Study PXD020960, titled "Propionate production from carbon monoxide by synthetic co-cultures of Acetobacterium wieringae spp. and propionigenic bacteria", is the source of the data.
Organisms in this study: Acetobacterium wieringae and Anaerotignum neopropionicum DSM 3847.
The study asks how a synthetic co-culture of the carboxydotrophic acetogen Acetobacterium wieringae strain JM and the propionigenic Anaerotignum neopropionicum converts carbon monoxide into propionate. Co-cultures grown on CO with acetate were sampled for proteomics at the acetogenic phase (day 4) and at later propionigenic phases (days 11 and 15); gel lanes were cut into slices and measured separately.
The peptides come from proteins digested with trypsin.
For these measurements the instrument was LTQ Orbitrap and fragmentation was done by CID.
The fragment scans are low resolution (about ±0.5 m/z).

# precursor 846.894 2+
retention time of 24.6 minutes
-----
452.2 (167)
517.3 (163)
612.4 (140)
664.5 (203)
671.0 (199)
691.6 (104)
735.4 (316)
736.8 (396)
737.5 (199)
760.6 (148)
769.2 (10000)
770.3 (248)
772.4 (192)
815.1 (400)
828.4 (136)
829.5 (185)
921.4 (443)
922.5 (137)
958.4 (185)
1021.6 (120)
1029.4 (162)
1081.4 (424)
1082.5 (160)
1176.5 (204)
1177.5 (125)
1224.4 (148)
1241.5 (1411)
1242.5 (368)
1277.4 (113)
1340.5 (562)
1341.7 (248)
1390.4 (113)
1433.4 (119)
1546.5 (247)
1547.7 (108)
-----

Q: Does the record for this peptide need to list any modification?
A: Yes, the peptide is modified: carbamidomethylation on C6, carbamidomethylation on C7 and oxidation on M11.

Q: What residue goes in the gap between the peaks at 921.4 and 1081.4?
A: Peak-to-peak difference 160.0; matches cysteine (C) with carbamidomethylation, residue mass 160.0.

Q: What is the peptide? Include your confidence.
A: GVPVVC[+57.0215]C[+57.0215]GEAM[+15.9949]QELK
Certainty: very strong, 99%

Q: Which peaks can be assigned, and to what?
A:
769.2	y(13) 2+
1241.5	y(10)
1340.5	y(11)
921.4	y(8)
1081.4	y(9)
1242.5	y(10) 13C
735.4	y(6)
1341.7	y(11) 13C
1546.5	b(14)
1176.5	b(11)
664.5	y(5)
958.4	b(9)
517.3	y(4)
1082.5	y(9) 13C
922.5	y(8) 13C
1177.5	b(11) 13C

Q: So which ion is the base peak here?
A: That peak, m/z 769.2, is y(13) 2+: the last 13 residues (PVVCCGEAMQELK), charge 2+.

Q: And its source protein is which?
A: Desulfoferrodoxin (dfx_1, A0A136WI22, Anaerotignum neopropionicum), residues 22 to 36.

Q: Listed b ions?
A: b9, b11 and b14.